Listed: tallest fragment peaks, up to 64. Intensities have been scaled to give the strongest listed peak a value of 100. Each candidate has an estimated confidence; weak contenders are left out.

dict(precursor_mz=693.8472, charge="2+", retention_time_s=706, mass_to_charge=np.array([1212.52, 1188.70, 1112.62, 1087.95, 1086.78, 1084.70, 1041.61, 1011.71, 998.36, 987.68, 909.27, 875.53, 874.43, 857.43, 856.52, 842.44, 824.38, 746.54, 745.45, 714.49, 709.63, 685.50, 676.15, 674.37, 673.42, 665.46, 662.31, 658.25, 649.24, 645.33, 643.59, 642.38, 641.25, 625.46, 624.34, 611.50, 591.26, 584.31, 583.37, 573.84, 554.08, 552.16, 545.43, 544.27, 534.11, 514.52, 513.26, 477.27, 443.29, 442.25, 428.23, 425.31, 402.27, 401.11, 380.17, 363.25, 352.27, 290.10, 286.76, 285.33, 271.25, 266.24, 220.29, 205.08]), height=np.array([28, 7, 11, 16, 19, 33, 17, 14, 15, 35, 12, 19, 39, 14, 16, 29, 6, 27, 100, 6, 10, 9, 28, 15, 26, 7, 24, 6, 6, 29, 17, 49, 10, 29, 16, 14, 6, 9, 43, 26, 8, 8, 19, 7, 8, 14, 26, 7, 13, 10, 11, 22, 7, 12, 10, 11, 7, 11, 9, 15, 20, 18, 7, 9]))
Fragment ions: 545.43 (y4); 745.45 (y6 +AQ[Deamidated]); 874.43 (y7 +E); 987.68 (y8 +L); 658.25 (y11²⁺ +QAE); 271.25 (b3 +AQA); 513.26 (b5 +EL); 642.38 (b6 +E); 842.44 (b8 +AQ[Deamidated]); 1084.70 (b10 +EL); 1212.52 (b11 +Q); 285.33 (y2-H2O); 856.52 (y7-H2O); 624.34 (b6-H2O); 625.46 (b6-NH3); 824.38 (b8-H2O); 746.54 (y6 M+1); 875.53 (y7 M+1)
Proposed peptide: AQAELEAQ[Deamidated]ELQR (fairly confident, 95%)
Modified residues: deamidation on Q8
Elemental formula: C57H95N17O23
Error: +0.8 ppm
Cleavages seen: 8 of 11
Order not fixed by the main ion series: Q2-A3, A7-Q8, E9-L10

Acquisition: enzyme=trypsin. The mass spectrometer was LTQ Orbitrap Elite. Fragments were measured at unit resolution, so match them within 0.5 m/z.